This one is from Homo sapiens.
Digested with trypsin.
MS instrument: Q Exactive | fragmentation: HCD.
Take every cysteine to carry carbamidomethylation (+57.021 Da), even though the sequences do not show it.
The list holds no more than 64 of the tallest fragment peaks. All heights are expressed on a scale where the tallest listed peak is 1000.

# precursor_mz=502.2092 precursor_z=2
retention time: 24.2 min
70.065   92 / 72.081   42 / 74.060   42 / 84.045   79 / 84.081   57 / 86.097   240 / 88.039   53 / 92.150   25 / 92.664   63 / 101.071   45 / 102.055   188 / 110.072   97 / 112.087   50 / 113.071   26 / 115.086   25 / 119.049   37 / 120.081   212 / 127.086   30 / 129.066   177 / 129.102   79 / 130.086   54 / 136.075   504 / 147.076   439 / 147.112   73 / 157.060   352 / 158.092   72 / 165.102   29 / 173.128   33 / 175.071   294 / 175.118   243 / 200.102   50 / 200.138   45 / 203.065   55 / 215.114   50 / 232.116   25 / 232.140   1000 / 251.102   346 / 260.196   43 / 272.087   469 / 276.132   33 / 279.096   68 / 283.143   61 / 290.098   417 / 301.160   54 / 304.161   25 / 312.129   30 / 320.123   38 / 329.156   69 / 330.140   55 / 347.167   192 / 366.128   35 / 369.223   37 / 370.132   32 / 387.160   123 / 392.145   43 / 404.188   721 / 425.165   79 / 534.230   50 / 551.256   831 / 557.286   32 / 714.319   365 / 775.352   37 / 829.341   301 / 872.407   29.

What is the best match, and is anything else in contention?
SSDYFGN(+0.98)GR [confident]

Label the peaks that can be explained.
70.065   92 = unassigned / 72.081   42 = unassigned / 74.060   42 = unassigned / 84.045   79 = unassigned / 84.081   57 = unassigned / 86.097   240 = unassigned / 88.039   53 = immonium D / 92.150   25 = unassigned / 92.664   63 = unassigned / 101.071   45 = unassigned / 102.055   188 = unassigned / 110.072   97 = unassigned / 112.087   50 = immonium R-NH3 / 113.071   26 = unassigned / 115.086   25 = unassigned / 119.049   37 = unassigned / 120.081   212 = immonium F / 127.086   30 = unassigned / 129.066   177 = unassigned / 129.102   79 = unassigned / 130.086   54 = unassigned / 136.075   504 = immonium Y / 147.076   439 = a2+ / 147.112   73 = unassigned / 157.060   352 = b2-H2O+ / 158.092   72 = y1-NH3+ / 165.102   29 = unassigned / 173.128   33 = unassigned / 175.071   294 = b2+ / 175.118   243 = y1+ / 200.102   50 = unassigned / 200.138   45 = unassigned / 203.065   55 = int SD / 215.114   50 = y2-NH3+ / 232.116   25 = unassigned / 232.140   1000 = y2+ / 251.102   346 = int DY-CO / 260.196   43 = unassigned / 272.087   469 = b3-H2O+ / 276.132   33 = y5++ / 279.096   68 = int DY / 283.143   61 = unassigned / 290.098   417 = b3+ / 301.160   54 = unassigned / 304.161   25 = unassigned / 312.129   30 = unassigned / 320.123   38 = int FGN(+0.98) / 329.156   69 = y3-H2O+ / 330.140   55 = y3-NH3+ / 347.167   192 = y3+ / 366.128   35 = int SDY / 369.223   37 = unassigned / 370.132   32 = unassigned / 387.160   123 = y4-NH3+ / 392.145   43 = unassigned / 404.188   721 = y4+ / 425.165   79 = unassigned / 534.230   50 = y5-NH3+ / 551.256   831 = y5+ / 557.286   32 = unassigned / 714.319   365 = y6+ / 775.352   37 = unassigned / 829.341   301 = y7+ / 872.407   29 = unassigned.

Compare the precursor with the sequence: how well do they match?
Calculated m/z 502.2094 implies an error of -0.4 ppm.